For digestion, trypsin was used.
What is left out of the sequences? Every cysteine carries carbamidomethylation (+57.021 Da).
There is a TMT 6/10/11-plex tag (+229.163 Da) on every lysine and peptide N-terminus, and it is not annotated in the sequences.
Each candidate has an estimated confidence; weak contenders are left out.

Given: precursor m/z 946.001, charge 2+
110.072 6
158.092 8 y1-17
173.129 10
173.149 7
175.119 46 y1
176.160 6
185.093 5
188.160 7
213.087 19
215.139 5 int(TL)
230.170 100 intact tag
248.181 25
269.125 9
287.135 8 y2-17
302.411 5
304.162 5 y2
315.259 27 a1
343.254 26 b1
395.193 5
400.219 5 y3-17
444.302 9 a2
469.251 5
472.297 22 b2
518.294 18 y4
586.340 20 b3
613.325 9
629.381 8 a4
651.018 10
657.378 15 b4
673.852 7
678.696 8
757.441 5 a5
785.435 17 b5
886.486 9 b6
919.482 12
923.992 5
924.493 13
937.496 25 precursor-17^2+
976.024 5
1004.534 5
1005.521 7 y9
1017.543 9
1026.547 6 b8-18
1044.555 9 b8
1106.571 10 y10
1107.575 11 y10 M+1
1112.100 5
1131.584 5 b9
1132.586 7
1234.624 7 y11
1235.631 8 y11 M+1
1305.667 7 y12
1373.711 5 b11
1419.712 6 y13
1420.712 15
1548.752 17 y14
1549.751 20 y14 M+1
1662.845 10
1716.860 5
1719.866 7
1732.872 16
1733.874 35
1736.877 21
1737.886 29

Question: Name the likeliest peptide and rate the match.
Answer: IENAQTSASLETLER, 99%